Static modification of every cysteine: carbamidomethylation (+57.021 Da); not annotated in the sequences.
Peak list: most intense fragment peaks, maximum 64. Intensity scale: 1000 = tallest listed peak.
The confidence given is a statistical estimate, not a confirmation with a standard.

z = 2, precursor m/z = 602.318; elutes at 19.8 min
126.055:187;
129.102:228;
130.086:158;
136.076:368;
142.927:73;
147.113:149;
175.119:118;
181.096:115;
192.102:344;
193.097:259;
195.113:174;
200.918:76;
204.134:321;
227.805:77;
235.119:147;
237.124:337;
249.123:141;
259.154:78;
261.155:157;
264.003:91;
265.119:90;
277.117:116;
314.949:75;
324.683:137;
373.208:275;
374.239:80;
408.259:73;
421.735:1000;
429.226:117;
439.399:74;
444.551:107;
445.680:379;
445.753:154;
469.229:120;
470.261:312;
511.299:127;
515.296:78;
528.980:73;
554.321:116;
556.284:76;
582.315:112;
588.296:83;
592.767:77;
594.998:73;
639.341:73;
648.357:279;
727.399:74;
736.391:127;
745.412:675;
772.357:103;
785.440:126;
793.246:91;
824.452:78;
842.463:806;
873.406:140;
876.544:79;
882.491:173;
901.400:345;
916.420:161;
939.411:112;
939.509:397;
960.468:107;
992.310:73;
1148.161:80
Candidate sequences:
#1 YTPPPHHIGKG (confident, 99%)
Calculated mass: 1202.6196 Da
Share of listed intensity explained: 53%
Cleavages seen: 8 of 10
Precursor neutral mass: 1202.621 Da
Order not fixed by the main ion series: Y1-T2, K10-G11
Marked peaks:
136.076	imm Y
195.113	int. PP
204.134	y2
235.119	int. PH
237.124	a2
261.155	y3
265.119	b2
324.683	y6++
373.208	y7++
374.239	y4
421.735	y8++
429.226	int. PPPH
469.229	int. PPHH
470.261	y9++
511.299	y5
582.315	int. PPHHI
639.341	int. PPHHIG
648.357	y6
745.412	y7
842.463	y8
939.509	y9

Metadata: Organism of origin: Homo sapiens. Frag. method: HCD.